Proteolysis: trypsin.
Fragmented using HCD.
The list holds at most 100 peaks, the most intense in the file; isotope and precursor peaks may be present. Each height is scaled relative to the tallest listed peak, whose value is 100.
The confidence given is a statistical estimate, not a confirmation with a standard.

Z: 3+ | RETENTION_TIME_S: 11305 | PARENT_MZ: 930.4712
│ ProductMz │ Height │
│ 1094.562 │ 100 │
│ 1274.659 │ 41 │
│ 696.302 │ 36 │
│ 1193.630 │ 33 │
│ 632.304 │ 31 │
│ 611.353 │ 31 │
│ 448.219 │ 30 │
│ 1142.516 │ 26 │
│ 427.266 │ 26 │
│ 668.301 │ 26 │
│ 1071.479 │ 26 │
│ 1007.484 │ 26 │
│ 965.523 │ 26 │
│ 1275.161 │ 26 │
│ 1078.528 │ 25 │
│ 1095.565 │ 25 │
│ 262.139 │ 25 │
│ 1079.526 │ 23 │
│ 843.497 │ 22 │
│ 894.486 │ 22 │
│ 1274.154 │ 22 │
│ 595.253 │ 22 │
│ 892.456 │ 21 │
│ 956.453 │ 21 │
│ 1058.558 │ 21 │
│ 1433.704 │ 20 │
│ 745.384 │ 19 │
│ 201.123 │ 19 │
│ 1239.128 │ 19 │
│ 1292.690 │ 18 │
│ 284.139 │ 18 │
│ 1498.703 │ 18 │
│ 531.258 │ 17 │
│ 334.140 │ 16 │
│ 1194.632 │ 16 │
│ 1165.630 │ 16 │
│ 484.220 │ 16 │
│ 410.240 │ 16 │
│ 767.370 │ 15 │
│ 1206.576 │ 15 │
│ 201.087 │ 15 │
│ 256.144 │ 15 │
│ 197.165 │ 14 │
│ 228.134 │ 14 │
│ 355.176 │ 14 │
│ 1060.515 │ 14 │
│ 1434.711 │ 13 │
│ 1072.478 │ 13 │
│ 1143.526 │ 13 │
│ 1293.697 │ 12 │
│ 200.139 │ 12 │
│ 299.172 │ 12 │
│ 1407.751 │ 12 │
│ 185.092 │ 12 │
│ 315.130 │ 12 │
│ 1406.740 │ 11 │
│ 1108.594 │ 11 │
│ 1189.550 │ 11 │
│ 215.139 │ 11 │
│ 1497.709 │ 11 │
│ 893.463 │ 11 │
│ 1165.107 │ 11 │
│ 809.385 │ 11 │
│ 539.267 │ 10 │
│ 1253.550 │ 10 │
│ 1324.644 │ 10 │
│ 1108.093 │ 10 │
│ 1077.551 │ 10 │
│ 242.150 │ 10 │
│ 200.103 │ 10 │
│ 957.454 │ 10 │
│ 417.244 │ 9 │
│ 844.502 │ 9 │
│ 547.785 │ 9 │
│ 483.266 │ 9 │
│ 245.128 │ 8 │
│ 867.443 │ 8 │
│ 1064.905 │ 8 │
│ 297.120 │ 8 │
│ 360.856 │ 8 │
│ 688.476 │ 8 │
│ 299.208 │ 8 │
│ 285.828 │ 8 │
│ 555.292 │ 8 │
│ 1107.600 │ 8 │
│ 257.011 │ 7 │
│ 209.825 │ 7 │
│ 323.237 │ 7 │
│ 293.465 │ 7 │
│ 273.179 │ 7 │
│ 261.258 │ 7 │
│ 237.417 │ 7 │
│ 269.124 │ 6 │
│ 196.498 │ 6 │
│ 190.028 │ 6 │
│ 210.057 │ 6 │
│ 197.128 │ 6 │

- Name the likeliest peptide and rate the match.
  KANLPSPWAEVVGGLQADFLTM(ox)WDK
Probability correct: 99%

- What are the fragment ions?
  internal PS 185.092
internal LT-H2O 197.128
internal QA 200.103
b2 200.139
internal AE 201.087
internal LT 215.139
internal NL 228.134
internal LQ 242.150
internal PW-CO 256.144
y2 262.139
internal PW 284.139
internal ANL 299.172
internal QAD 315.130
internal ADF 334.140
internal PWA 355.176
b4-NH3 410.240
b4 427.266
y3 448.219
b9++ 483.266
internal PWAE 484.220
y4-CH4SO 531.258
b10-NH3++ 539.267
b10++ 547.785
y4 595.253
b6 611.353
y5-CH4SO 632.304
internal PSPWAE 668.301
y5 696.302
y6-CH4SO 745.384
y6 809.385
y7-CH4SO 892.456
y7-CH4SO M+1 893.463
b8 894.486
y7 956.453
y7 M+1 957.454
b9 965.523
y8-CH4SO 1007.484
y8 1071.479
y8 M+1 1072.478
b10 1094.562
b10 M+1 1095.565
y9 1142.516
y9 M+1 1143.526
a11 1165.630
b11 1193.630
b11 M+1 1194.632
y10-CH4SO 1206.576
y10-NH3 1253.550
b12 1292.690
b12 M+1 1293.697
b14 1406.740
b14 M+1 1407.751
y13-CH4SO 1433.704
y13-CH4SO M+1 1434.711
y13 1497.709
y13 M+1 1498.703